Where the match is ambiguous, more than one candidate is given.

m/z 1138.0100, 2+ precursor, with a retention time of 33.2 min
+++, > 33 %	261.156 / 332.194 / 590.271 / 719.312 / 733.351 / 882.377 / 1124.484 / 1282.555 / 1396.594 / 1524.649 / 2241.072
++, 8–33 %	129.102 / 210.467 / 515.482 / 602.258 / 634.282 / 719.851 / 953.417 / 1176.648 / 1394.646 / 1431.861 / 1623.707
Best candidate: LGSGSSYVQNGTGNAYEEEANK (99%)
Modified residues: none; Calculated monoisotopic mass: 2274.0036 Da; From protein: CCR4-NOT transcription complex subunit 7 (CNOT7, Q9UIV1); Species: Homo sapiens; Residues the ladder does not order: L1-Y7, G11-T12, G13-N14, N21-K22
Ions assigned:
1396.594  y13+
1524.649  y14+
1282.555  y12+
719.312  y6+
1124.484  y10+
882.377  y7+
332.194  y3+
590.271  y5+
261.156  y2+
733.351  b8-H2O+
953.417  y8+
1623.707  y15+
634.282  b7-H2O+
129.102  y1-H2O+

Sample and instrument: The material is from Homo sapiens. Fragmentation was carried out by HCD.